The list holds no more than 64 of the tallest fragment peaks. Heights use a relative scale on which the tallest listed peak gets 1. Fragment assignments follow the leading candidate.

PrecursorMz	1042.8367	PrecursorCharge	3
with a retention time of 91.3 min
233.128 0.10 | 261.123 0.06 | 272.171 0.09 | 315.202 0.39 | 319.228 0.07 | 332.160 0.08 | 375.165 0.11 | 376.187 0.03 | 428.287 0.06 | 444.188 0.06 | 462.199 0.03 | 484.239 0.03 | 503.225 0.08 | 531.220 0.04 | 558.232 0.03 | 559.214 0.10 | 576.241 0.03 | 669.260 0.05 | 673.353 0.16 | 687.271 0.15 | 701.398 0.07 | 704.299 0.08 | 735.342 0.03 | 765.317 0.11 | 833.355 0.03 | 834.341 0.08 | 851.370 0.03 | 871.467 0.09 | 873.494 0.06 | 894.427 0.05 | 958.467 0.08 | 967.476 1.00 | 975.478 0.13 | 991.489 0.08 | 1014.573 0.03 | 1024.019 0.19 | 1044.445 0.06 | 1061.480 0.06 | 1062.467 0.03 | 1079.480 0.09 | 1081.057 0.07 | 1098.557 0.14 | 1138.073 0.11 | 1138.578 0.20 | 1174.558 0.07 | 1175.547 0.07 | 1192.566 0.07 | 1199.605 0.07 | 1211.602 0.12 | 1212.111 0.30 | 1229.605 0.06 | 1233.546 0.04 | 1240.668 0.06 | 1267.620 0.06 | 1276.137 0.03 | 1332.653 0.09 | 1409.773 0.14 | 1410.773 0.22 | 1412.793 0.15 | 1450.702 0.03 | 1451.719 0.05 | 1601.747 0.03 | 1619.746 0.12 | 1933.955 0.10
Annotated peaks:
315.20: y3
428.29: y4
701.40: y6
1098.56: y11
1199.61: y12
1450.70: y15
1933.96: y20
967.48: y20(2+)
1024.02: y21(2+)
1138.07: y23(2+)
1211.60: y24(2+)
1332.65: y26(2+)
975.48: y28(3+)
462.20: b5
576.24: b6
704.30: b7
851.37: b8
1079.48: b10
1192.57: b11
958.47: y20-H2O(2+)
444.19: b5-H2O
558.23: b6-H2O
559.21: b6-NH3
687.27: b7-NH3
833.36: b8-H2O
834.34: b8-NH3
1174.56: b11-H2O
1175.55: b11-NH3
233.13: int. PY-CO
261.12: int. PY
375.17: int. PYN
376.19: int. FDI
484.24: int. PGDTL
503.23: int. PYNQ
765.32: int. PYNQFD
1138.58: y23(2+)+i
1212.11: y24(2+)+i
Rank 1: GGSPYNQFDIIPGDTLGGHTGPAGDSWLPAK picked at isotope +1
Certainty: 0.90
Calculated mass: 3124.4890 Da; Bond coverage: 13 of 30; Source protein: Trinucleotide repeat-containing gene 6B protein (TNRC6B, Q9UPQ9); Position in protein: 1430-1460; Residues the ladder does not order: G1-S3, P4-Y5, D9-I10, P12-L16, G17-H19, G21-D25, S26-W27, P29-K31

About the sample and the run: Taxon: Homo sapiens. The sample: strain: A549; material: cells; treatment: TNF-alpha; extract: FLAG-TNF receptor complex pull-down, in-gel digestion; method: SILAC labelling; fraction: 2. Proteolysis was carried out with trypsin. Fragmentation used: HCD.